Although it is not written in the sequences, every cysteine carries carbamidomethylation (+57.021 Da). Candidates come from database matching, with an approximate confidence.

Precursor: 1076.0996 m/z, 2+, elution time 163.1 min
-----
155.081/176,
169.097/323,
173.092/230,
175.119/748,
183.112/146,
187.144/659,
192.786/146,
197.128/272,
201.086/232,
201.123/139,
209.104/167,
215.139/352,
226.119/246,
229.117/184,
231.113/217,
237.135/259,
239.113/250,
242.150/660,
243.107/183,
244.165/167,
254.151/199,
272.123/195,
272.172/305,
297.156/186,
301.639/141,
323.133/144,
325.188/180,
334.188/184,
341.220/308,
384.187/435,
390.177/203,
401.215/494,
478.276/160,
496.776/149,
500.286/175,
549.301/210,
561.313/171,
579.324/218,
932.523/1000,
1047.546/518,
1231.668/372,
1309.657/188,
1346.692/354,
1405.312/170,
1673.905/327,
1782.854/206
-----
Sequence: IQVHTLLDALN[+0.9840]SFVVVPER
Confidence: confident, 99%
Modified residues: deamidation on N11
Molecular formula: C98H159N25O29
Theoretical neutral mass: 2150.1736 Da
Precursor mass error: +5.2 ppm
Matched intensity: 62%
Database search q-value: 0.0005
Measured neutral mass: 2150.185 Da
Order not shown by the fragments: I1-Q2, A9-L10, S12-V15, P17-E18
Marked peaks: 175.119 [y1], 187.144 [internal TL-28], 197.128 [internal VP], 201.123 [internal LD-28], 215.139 [internal TL], 229.117 [internal LD], 237.135 [internal VH], 239.113 [internal HT], 242.150 [b2], 341.220 [b3], 384.187 [y3-17], 401.215 [y3], 478.276 [b4], 500.286 [y4], 561.313 [b5-18], 579.324 [b5], 932.523 [y8], 1047.546 [y9], 1231.668 [y11], 1346.692 [y12], 1673.905 [y15]

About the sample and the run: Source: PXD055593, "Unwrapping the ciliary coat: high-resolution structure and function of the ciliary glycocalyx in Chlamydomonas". Sample organism: Chlamydomonas reinhardtii. Peptides were produced with trypsin as the protease. Instrument: Q Exactive HF, HCD.